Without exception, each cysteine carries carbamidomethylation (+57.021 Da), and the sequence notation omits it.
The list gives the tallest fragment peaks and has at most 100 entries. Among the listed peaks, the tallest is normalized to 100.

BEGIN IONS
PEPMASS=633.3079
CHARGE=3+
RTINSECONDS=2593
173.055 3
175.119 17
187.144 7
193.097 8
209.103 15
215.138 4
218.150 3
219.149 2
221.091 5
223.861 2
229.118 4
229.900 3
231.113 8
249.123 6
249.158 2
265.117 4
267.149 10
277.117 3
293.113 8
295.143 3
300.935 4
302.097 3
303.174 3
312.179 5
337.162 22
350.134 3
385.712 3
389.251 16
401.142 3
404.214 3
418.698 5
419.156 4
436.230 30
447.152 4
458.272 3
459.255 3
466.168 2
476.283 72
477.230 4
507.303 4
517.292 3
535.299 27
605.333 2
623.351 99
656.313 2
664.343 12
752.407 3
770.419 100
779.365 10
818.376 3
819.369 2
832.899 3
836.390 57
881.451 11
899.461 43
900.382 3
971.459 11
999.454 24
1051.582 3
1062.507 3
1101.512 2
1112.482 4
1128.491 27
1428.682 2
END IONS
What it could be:
#1 AHQVVEDGYEFFSK[hydroxyisobutyryl]R (good, 90%)
Modified residues: hydroxyisobutyrylation on K14; Elemental formula: C86H124N22O27; Mass error: +0.7 ppm; Intensity explained: 90%; Bonds covered: 13 of 14; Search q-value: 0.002; Measured neutral mass: 1896.902 Da
Identified fragments: int(DG) = 173.06; y1+ = 175.12; int(GY-CO) = 193.10; b2+ = 209.10; int(GY) = 221.09; int(VE) = 229.12; int(EF-CO) = 249.12; int(YE-CO) = 265.12; int(FF-CO) = 267.15; int(EF) = 277.12; int(YE) = 293.11; int(FF) = 295.14; int(EDG) = 302.10; y4-H2O++ = 303.17; y4++ = 312.18; b3+ = 337.16; int(GYE) = 350.13; y5++ = 385.71; y2+ = 389.25; b8++ = 418.70; b4+ = 436.23; y3-H2O+ = 458.27; y3-NH3+ = 459.26; y3+ = 476.28; a5+ = 507.30; b5-H2O+ = 517.29; b5+ = 535.30; y4+ = 623.35; b6+ = 664.34; y5-H2O+ = 752.41; y5+ = 770.42; b7+ = 779.37; b8-H2O+ = 818.38; b8-NH3+ = 819.37; b8+ = 836.39; y6-H2O+ = 881.45; y6+ = 899.46; a9+ = 971.46; b9+ = 999.45; b10+ = 1128.49

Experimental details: Experimental condition: organism: Botrytis cinerea; strain: B05.10; material: mycelium; genotype: wild type; medium: YEPD; extract: anti-lactyllysine enriched tryptic peptides. The enzyme used for digestion was trypsin. Fragment spectra were generated by HCD and measured on Q Exactive HF.